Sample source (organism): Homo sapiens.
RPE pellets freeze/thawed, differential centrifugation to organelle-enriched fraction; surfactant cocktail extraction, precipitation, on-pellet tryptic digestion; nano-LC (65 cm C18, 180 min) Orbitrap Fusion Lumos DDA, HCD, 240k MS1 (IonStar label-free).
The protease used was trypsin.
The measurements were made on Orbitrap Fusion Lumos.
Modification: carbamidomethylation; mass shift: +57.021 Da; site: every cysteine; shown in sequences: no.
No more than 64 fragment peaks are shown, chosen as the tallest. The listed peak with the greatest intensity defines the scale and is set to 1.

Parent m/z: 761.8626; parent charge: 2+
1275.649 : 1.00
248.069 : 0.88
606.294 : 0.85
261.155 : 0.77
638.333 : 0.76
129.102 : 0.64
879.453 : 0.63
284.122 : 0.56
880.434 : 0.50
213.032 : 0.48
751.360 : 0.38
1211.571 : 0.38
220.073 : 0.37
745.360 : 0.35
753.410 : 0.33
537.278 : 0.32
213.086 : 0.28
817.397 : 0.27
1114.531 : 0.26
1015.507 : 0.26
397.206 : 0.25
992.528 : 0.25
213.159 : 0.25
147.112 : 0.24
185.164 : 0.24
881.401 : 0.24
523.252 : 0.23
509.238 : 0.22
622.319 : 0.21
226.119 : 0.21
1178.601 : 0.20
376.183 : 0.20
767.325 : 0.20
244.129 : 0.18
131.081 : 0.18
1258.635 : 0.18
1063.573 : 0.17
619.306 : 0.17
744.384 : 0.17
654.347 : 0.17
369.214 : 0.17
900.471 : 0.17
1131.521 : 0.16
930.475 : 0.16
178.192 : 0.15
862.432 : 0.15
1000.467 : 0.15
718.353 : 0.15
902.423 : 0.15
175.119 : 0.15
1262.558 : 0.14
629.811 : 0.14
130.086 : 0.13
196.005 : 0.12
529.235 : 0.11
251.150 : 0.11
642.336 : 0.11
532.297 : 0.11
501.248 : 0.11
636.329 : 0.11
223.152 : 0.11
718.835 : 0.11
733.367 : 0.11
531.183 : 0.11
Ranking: {"SCPDAIKEVFDNK": "secure, 99%"}
PTMs: only the fixed ones; Formula: C65H103N17O23S; Theoretical neutral mass: 1521.7133 Da; Precursor mass error: -1.8 ppm; Intensity explained: 55%; Bonds covered: 12 of 12
What each peak is: 147.11 is y1, 261.16 is y2, 376.18 is y3, 523.25 is y4, 622.32 is y5, 751.36 is y6, 879.45 is y7, 992.53 is y8, 1063.57 is y9, 532.30 is y9++, 1178.60 is y10, 1275.65 is y11, 638.33 is y11++, 718.35 is y12++, 248.07 is b2, 531.18 is b5, 1000.47 is b9, 1262.56 is b11, 129.10 is y1-H2O, 130.09 is y1-NH3, 244.13 is y2-NH3, 862.43 is y7-NH3, 1258.64 is y11-NH3, 629.81 is y11-NH3++, 220.07 is a2, 213.09 is PD internal, 284.12 is PDA internal, 397.21 is PDAI internal, 654.35 is PDAIKE internal